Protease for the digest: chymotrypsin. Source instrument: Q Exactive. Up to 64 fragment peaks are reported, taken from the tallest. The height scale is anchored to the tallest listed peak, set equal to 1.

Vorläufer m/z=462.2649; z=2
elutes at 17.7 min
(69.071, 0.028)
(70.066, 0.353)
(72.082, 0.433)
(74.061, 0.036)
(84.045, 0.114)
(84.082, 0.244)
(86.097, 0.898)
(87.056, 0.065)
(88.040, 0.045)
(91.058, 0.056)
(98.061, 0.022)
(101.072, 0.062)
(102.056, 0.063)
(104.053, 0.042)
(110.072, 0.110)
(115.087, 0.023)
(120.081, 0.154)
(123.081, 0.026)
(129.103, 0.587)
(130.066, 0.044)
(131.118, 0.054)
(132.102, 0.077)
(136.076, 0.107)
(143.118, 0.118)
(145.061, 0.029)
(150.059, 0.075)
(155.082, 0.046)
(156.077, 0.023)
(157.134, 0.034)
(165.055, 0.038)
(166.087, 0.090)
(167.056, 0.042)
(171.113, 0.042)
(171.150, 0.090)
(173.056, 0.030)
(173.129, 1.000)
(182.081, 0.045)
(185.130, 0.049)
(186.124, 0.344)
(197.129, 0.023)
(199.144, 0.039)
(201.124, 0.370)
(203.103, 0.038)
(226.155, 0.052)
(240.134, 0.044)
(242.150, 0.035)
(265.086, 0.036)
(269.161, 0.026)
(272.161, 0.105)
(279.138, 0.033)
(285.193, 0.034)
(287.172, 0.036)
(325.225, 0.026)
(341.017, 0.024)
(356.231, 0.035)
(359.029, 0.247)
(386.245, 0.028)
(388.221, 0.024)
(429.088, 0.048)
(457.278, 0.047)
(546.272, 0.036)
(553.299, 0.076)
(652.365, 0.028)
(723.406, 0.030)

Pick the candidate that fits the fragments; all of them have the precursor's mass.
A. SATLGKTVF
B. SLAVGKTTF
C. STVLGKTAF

B
How many b and y ions match? 1 for A, 6 for B and 1 for C.

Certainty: 0.90
Ions assigned: 166.087 = y1, 553.299 = y5, 652.365 = y6, 723.406 = y7, 201.124 = b2, 272.161 = b3, 173.129 = a2, 143.118 = AV-CO internal, 157.134 = LA-CO internal, 171.113 = AV internal, 185.130 = LA internal, 186.124 = GK internal, 203.103 = TT internal, 269.161 = GKT-H2O internal, 285.193 = VGK internal, 287.172 = GKT internal, 356.231 = AVGK internal, 388.221 = GKTT internal, 72.082 = imm. V, 74.061 = imm. T, 84.082 = imm. K-NH3, 86.097 = imm. L/I, 120.081 = imm. F